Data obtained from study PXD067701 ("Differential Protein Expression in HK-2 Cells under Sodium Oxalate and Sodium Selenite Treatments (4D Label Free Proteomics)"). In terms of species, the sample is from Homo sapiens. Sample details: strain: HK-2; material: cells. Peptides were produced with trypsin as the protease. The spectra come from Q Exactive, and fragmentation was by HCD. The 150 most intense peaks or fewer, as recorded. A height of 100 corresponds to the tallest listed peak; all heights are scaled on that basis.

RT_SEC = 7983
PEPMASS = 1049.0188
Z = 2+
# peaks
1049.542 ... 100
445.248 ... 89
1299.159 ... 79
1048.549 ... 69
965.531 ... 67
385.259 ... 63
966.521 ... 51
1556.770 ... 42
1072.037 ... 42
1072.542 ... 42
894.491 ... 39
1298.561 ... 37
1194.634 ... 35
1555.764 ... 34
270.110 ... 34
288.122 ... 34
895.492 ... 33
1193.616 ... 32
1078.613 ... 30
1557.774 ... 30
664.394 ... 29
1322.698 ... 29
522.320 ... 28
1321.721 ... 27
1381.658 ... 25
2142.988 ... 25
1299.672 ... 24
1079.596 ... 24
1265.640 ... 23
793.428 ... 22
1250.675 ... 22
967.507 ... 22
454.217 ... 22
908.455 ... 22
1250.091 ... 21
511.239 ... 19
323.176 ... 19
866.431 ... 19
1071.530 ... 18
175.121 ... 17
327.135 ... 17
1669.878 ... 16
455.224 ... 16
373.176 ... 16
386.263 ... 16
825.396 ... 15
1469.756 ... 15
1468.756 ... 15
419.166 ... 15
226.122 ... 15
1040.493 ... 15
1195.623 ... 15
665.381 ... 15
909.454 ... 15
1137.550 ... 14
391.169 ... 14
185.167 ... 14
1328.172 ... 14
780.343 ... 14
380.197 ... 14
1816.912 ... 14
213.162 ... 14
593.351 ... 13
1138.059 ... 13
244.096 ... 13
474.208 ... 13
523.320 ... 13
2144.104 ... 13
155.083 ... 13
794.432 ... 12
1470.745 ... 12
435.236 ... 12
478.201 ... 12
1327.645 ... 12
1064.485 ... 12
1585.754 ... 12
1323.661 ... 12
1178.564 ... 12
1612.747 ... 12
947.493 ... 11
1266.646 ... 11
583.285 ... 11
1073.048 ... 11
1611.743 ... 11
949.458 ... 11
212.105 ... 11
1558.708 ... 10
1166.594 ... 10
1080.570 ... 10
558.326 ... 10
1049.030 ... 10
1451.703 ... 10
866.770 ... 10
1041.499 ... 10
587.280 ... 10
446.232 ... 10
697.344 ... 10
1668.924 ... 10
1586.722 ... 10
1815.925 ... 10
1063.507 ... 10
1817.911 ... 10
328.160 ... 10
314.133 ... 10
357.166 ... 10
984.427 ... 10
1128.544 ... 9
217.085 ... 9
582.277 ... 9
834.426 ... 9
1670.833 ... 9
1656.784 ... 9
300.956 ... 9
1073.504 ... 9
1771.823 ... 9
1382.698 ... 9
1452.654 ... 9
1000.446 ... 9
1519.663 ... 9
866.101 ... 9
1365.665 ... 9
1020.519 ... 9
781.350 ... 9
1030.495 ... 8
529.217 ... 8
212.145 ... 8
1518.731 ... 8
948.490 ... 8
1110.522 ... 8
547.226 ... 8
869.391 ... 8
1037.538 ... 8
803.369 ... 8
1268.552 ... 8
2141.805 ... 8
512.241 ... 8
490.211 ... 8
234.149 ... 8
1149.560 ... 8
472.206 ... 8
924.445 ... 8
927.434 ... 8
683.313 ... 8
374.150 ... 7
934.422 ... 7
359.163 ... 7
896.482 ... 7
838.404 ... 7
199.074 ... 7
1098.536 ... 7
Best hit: DSLGLC[+57.0215]SVSC[+57.0215]ALEFIPNSK
Confidence: tentative
Alternatives: none in contention
Observed mass: 2096.023 Da
Annotated peaks: 234.149 is y2, 373.176 is b4, 445.248 is y4, 558.326 is y5, 834.426 is y7, 1040.493 is prec-17^2, 1178.564 is y10, 1265.640 is y11, 1266.646 is y11+i, 1451.703 is y13, 1611.743 is y14, 1612.747 is y14+i